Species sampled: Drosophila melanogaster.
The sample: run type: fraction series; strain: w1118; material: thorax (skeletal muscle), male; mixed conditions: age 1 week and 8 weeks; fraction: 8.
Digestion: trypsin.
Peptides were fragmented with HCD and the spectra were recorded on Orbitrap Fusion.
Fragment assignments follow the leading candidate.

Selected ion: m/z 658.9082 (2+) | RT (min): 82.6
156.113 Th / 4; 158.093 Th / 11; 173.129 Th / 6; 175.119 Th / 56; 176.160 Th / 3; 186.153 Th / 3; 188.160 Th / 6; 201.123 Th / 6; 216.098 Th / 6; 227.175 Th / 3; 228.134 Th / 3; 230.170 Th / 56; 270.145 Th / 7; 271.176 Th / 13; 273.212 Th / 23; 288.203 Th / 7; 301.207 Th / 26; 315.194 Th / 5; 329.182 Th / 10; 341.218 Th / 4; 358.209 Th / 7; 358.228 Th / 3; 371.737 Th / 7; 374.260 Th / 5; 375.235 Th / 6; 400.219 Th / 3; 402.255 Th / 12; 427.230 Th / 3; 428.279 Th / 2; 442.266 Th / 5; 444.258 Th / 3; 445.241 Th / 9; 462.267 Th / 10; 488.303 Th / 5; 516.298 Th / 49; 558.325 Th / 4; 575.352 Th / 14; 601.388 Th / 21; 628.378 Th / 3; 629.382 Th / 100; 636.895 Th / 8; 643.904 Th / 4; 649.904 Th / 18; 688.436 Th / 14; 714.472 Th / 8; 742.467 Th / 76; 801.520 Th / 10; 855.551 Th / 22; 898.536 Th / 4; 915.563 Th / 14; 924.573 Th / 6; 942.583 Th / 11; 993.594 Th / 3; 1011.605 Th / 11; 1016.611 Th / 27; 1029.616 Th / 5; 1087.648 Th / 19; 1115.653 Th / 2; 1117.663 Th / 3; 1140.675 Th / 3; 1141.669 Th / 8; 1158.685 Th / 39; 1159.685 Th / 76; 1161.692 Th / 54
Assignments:
629.382  b4
742.467  b5
230.170  cleaved tag
175.119  y1
516.298  b3
1016.611  y9
301.207  b1
273.212  a1
855.551  b6
601.388  a4
649.904  parent-18^2
915.563  y8
688.436  y6
575.352  y5
271.176  y2-17
402.255  b2
1011.605  b8-18
942.583  b7
158.093  y1-17
801.520  y7
462.267  y4
329.182  int(TNL)
445.241  y4-17
714.472  a5
288.203  y2
358.209  y3-17
173.129  int(IS-28)
201.123  int(IS)
924.573  b7-18
375.235  y3
216.098  int(TN)
374.260  a2
442.266  int(TNLI)
488.303  a3
1029.616  b8
558.325  y5-17
341.218  int(NLI)
898.536  y8-17
227.175  int(LI)
228.134  int(NL)
444.258  y4-18
Ranked matches:
1. (+229.16)-ATNLIISSLR [almost certain, 99%]
Mods: a TMT 6/10/11-plex tag on the N-terminus
Cleavages seen: 9 of 9
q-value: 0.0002